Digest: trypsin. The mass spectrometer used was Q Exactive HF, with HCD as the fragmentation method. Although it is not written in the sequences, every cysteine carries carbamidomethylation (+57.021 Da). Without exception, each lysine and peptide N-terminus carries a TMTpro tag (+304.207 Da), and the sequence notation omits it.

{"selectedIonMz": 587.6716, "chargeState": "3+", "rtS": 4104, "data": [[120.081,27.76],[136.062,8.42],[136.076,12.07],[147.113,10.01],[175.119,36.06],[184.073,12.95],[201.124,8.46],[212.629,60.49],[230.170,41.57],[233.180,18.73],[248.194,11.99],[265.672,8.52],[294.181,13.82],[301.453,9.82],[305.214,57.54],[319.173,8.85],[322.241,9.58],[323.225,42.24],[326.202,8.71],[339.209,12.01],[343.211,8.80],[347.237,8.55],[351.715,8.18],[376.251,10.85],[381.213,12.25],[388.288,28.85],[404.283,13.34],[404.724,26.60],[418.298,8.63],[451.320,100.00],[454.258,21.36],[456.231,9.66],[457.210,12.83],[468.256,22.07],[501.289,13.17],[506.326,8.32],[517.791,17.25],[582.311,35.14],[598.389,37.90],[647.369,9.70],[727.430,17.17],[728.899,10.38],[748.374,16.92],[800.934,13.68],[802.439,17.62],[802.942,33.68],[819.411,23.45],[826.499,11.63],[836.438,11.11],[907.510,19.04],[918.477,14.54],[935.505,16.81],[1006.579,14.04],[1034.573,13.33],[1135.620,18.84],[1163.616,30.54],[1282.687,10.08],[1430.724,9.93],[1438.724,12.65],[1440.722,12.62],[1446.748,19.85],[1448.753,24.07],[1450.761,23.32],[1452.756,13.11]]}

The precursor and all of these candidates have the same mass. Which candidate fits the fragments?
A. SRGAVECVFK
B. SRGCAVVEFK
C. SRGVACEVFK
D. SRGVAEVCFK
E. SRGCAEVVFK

B, that is, SRGCAVVEFK. The b and y ion matches total 4 for A, 11 for B, 7 for C, 4 for D and 5 for E.

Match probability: 99%
Annotation: Imm-F 120.081 | b(2)-H2O²⁺ 265.672 | b(3)-H2O²⁺ 294.181 | intact tag 305.214 | y(1) 451.320 | b(6)²⁺ 468.256 | b(7)²⁺ 517.791 | b(8)²⁺ 582.311 | y(2) 598.389 | y(3) 727.430 | b(4)-NH3 748.374 | b(5)-NH3 819.411 | y(4) 826.499 | b(5) 836.438 | a(6) 907.510 | b(6)-NH3 918.477 | b(6) 935.505 | a(7) 1006.579 | b(7) 1034.573 | a(8) 1135.620 | b(8) 1163.616